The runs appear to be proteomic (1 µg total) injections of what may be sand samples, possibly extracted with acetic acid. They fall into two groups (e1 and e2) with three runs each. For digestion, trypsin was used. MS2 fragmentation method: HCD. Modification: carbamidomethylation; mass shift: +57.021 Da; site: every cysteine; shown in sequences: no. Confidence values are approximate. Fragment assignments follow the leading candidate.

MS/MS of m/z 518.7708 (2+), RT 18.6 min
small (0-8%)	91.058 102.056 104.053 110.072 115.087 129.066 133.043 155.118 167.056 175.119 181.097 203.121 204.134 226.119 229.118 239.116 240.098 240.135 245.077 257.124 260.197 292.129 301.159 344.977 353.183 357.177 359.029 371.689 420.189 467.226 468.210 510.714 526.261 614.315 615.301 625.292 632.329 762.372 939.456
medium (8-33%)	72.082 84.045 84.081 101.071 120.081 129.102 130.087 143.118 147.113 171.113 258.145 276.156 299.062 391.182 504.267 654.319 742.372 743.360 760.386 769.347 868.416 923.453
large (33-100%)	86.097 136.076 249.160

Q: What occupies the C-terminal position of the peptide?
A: Lysine (K)

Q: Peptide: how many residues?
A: The peptide has 8 residues.

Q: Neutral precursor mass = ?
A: The value is 1035.527 Da, the product of (m/z − 1.00728) and 2.

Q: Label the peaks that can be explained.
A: immonium L/I 86.097, immonium Y 136.076, a(2) 249.160, immonium Q 101.071, y(1)-H2O 129.102, y(1) 147.113, y(2)-H2O 258.145, y(6) 760.386, y(2) 276.156, immonium E-H2O 84.045, immonium K-NH3 84.081, y(4) 504.267, y(3) 391.182, y(7) 923.453, y(6)-H2O 742.372, y(1)-NH3 130.087, y(5) 632.329, y(5)-NH3 615.301, internal YQ 292.129, internal QQ 257.124, y(5)-H2O 614.315, y(6)-H2O 2+ 371.689, internal YQQ 420.189, immonium E 102.056, internal QLD 357.177, internal DE 245.077, internal LD 229.118

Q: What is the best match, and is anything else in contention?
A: LYQQLDEK
How sure: 99%

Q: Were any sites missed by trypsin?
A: No, none.

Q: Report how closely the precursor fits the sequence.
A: Error in ppm: +3.2 (calculated m/z 518.7691).

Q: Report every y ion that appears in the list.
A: y1, y2, y3, y4, y5, y6 and y7.

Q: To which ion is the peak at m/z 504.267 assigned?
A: The signal at m/z 504.267 corresponds to y(4), namely the last 4 residues (LDEK), charge 1+.